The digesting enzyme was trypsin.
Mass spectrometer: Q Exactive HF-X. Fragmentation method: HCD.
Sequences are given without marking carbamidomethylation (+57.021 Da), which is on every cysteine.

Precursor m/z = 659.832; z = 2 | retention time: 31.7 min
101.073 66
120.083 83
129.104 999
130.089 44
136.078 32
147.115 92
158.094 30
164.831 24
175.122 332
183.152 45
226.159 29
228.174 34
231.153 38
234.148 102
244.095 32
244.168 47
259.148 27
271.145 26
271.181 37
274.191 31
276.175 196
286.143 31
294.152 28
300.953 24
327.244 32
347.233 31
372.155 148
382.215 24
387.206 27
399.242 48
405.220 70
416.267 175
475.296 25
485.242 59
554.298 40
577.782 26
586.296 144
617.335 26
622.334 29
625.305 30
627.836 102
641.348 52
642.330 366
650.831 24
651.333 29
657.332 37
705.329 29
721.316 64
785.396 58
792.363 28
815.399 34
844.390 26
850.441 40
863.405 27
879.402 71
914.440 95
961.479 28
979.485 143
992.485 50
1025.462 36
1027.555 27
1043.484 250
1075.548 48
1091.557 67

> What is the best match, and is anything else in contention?
FKEEYVAYNR
P(correct): 0.99

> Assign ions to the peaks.
120.083 = Imm-F | 136.078 = Imm-Y | 158.094 = y(1)-NH3 | 175.122 = y(1) | 259.148 = b(2)-NH3 | 276.175 = b(2) | 387.206 = b(3)-H2O | 405.220 = b(3) | 577.782 = y(9)-NH3 2+ | 586.296 = y(9) 2+ | 622.334 = y(5) | 650.831 = precursor-H2O 2+ | 651.333 = precursor-H2O 2+ isotope | 785.396 = y(6) | 914.440 = y(7) | 1025.462 = y(8)-H2O | 1043.484 = y(8)

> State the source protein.
Uncharacterized protein (CNY62_00960, A0A291BUT3, Brochothrix thermosphacta), residues 288 to 297; the same sequence is also encoded elsewhere (other genes: 1).

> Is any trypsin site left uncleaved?
1 missed: after K2.

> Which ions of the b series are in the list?
b2 and b3.